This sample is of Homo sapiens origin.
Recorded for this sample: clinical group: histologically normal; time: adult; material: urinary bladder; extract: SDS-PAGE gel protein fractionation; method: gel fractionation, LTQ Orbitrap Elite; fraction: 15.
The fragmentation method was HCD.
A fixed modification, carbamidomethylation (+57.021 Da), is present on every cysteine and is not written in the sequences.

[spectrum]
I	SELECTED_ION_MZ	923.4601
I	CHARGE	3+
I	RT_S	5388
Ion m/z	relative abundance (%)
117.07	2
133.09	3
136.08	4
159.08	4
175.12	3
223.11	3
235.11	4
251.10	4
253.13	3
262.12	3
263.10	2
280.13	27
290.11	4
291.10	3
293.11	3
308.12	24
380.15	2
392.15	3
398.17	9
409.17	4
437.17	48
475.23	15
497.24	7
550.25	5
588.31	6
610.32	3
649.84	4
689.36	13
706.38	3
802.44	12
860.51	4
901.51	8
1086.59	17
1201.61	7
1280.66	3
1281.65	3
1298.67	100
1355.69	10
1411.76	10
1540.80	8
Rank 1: MAASSSSVEKSYELPDGQVITIGNER, fairly confident, 90%
Calculated mass: 2767.3334 Da
Mass error: +9.0 ppm
Intensity explained: 63%
Bond coverage: 11 of 25
Source protein: Putative beta-actin-like protein 3 (POTEKP, Q9BYX7)
Position in protein: 229-254
Protein's organism: Homo sapiens
Neutral mass: 2767.358 Da
Residues whose order the peaks leave open: M1-Y12, G17-Q18, G23-E25
Annotation: 136.08 [immonium Y], 159.08 [internal-AS], 175.12 [y1], 223.11 [internal-SY-CO], 251.10 [internal-SY], 293.11 [internal-YE], 380.15 [internal-SYE], 398.17 [internal-PDGQ], 475.23 [y4], 497.24 [internal-PDGQV], 588.31 [y5], 610.32 [internal-PDGQVI], 649.84 [y12^2], 689.36 [y6], 706.38 [y13^2], 802.44 [y7], 901.51 [y8], 1086.59 [y10], 1201.61 [y11], 1280.66 [y12-H2O], 1281.65 [y12-NH3], 1298.67 [y12], 1411.76 [y13], 1540.80 [y14]